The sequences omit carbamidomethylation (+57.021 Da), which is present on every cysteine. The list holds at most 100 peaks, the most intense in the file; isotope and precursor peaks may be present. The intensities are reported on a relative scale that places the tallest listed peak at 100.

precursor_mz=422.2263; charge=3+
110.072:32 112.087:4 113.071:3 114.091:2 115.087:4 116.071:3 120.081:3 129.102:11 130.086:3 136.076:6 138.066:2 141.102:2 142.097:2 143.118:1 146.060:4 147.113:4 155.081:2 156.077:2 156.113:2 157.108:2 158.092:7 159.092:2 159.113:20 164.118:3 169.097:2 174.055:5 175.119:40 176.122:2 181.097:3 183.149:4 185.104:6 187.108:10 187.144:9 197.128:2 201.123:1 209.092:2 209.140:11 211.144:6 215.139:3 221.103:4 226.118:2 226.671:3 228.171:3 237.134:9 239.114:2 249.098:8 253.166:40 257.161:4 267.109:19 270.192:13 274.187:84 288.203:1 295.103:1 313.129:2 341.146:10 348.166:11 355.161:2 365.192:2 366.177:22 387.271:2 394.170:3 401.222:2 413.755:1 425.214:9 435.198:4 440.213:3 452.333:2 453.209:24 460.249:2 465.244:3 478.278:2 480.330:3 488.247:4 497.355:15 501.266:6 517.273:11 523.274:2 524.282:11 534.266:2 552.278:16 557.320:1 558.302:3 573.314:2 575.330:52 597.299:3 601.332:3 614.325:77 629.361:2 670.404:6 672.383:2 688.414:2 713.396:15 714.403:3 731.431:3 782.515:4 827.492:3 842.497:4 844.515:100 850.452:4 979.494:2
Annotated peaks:
175.119,y1+
274.187,y2+
460.249,y4+
517.273,y5+
614.325,y6+
713.396,y7+
850.452,y8+
979.494,y9+
187.108,b2+
552.278,b5+
157.108,y1-H2O+
158.092,y1-NH3+
257.161,y2-NH3+
597.299,y6-NH3+
169.097,b2-H2O+
534.266,b5-H2O+
159.113,a2+
524.282,a5+
226.118,int PGA
341.146,int PGAD
348.166,int VEH-H2O
366.177,int VEH
440.213,int PGADV
453.209,int SVEH
465.244,int VEHV
110.072,Imm-H
112.087,Imm-R-NH3
176.122,y1+ iso1
714.403,y7+ iso1
Assignment: VSVEHVPGADVR
Conf.: almost certain, 99%
Runners-up: nothing close
Modifications: none
Elemental formula: C54H89N17O18
Calculated monoisotopic mass: 1263.6571 Da
Precursor error: -0.1 ppm
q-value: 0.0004
Measured neutral mass: 1263.657 Da
Order taken from the database: V1-S2, A9-D10

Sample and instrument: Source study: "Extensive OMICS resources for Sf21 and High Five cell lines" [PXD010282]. Species in the dataset: Spodoptera frugiperda and Trichoplusia ni. Sample conditions: strain: Sf21; material: cells; extract: tryptic peptides, high pH reversed-phase prefractionated; method: MaxQuant Andromeda peak list, HCD FTMS. Protease used: trypsin. Note that fragments of known charge are reported as if singly charged.